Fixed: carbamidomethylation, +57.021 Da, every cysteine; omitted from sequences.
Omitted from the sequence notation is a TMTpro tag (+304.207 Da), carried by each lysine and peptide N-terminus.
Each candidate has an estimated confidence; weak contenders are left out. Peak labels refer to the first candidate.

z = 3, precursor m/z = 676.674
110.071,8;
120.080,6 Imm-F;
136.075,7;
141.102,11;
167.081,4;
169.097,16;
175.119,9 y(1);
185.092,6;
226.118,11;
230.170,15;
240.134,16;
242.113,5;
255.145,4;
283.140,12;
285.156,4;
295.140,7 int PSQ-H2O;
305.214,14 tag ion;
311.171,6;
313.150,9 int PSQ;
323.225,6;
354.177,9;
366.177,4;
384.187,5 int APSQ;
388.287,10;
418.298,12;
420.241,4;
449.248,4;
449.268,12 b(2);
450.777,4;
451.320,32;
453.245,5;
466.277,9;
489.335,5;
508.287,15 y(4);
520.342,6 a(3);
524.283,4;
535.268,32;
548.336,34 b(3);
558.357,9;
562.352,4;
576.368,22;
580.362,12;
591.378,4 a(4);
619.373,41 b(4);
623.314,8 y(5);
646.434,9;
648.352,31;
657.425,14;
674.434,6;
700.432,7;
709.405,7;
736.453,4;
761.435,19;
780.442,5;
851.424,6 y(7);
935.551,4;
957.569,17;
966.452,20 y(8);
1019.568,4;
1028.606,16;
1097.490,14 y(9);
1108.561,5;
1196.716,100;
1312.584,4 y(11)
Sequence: GSVAPSQMDEVDVFSR
Confidence: high, 99%
Mods: only the fixed ones; Theoretical neutral mass: 2026.9954 Da; Explained intensity: 28%; Measured neutral mass: 2027.000 Da

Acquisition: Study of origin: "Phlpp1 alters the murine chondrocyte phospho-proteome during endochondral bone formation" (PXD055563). Material from Mus musculus was analysed. Sample details: material: chondrocytes; extract: total protein (unenriched); fraction: 06. The sample was digested using trypsin. Mass spectrometer used: Orbitrap Fusion Lumos.